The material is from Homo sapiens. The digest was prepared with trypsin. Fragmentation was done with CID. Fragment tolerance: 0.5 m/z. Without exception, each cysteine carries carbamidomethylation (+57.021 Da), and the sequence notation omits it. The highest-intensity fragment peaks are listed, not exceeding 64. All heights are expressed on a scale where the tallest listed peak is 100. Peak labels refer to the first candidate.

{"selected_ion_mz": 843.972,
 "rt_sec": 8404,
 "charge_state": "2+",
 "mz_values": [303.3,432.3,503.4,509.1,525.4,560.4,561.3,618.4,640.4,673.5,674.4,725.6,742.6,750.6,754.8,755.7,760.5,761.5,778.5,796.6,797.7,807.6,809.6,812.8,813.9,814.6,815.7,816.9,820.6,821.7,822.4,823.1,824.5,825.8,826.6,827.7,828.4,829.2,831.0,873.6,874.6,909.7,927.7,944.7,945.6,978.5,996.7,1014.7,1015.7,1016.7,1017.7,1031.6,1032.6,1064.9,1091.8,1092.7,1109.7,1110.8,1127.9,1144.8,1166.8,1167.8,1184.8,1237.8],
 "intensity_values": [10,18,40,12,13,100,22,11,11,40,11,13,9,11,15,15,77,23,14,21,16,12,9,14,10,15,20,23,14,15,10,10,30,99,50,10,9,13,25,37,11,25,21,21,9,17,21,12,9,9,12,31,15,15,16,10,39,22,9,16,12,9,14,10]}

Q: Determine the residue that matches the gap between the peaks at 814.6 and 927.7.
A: A gap of 113.1 fits leucine or isoleucine (L/I), residue mass 113.1.

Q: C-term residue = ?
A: Arginine, R.

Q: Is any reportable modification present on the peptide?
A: Negative.

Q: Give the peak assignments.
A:
- y2, 303.3
- y3, 432.3
- y4, 503.4
- y5, 560.4
- y6, 673.5
- y7, 760.5
- y8, 873.6
- y9, 944.7
- y10, 1031.6
- y11, 1144.8
- b9, 814.6
- b10, 927.7
- b11, 1014.7
- b12, 1127.9
- b13, 1184.8
- b6-H2O, 525.4
- b9-H2O, 796.6
- b11-H2O, 996.7
- b12-H2O, 1109.7
- b13-H2O, 1166.8
- b14-H2O, 1237.8
- y5 isotope, 561.3
- y6 isotope, 674.4
- y7 isotope, 761.5
- y8 isotope, 874.6
- y9 isotope, 945.6
- b11 isotope, 1015.7
- y10 isotope, 1032.6
- b12-H2O isotope, 1110.8
- b13-H2O isotope, 1167.8

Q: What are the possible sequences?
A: LSVATALSALSLGAEQR (secure)

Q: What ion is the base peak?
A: m/z 560.4 corresponds to y5, i.e. the last 5 residues (GAEQR), charge 1+.